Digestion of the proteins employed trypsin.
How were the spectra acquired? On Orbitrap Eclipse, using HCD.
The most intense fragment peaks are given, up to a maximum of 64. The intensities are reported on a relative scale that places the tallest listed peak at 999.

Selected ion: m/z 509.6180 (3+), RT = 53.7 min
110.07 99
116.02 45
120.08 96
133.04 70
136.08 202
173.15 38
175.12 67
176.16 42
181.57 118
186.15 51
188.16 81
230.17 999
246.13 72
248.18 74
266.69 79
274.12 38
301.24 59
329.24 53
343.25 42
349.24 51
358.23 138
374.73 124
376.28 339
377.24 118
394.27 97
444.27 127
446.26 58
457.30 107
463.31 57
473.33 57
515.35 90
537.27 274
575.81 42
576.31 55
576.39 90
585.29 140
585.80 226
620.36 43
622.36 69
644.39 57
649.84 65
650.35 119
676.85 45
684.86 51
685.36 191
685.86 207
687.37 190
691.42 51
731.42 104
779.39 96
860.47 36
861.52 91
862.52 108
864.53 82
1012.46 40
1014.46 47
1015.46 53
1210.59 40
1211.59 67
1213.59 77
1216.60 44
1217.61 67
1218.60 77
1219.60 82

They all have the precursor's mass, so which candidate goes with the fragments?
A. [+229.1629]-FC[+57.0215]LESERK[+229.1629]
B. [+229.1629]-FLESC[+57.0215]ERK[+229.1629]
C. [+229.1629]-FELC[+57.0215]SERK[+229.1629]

A; [+229.1629]-FC[+57.0215]LESERK[+229.1629]. In terms of matched b and y ions, the counts are 8 for A, 4 for B and 6 for C.

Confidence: near certain, 99%
Peak annotations: 230.17 = tag ion | 376.28 = y1 | 537.27 = b2 | 374.73 = y4(2+) | 650.35 = b3 | 377.24 = b1 | 731.42 = y4-17 | 120.08 = imm(F) | 779.39 = b4 | 515.35 = y2-17 | 266.69 = y2(2+) | 133.04 = imm(C(cam)) | 622.36 = a3 | 644.39 = y3-17 | 576.31 = y7(2+) isotope | 349.24 = a1 | 575.81 = y7(2+) | 860.47 = y5-17